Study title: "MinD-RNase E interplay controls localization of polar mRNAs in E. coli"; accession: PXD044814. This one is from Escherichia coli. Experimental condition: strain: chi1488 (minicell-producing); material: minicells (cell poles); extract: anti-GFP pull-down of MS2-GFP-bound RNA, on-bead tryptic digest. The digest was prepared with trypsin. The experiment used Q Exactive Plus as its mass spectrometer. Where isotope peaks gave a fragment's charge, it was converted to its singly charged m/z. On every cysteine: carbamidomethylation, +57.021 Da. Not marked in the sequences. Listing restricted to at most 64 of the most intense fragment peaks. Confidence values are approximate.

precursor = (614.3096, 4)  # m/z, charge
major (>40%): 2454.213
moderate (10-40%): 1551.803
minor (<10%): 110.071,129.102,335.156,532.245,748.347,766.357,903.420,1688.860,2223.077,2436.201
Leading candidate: GVRPTVRGTAMNPVDHPHGGGEGR
Estimated confidence: low
Observed mass: 2453.209 Da
Labelled peaks:
imm(H): 110.071
a2: 129.102
y7²⁺: 335.156
y6: 532.245
y8-H2O: 748.347
y8: 766.357
y9: 903.420
b15: 1551.803
b16: 1688.860
b22: 2223.077
prec: 2454.213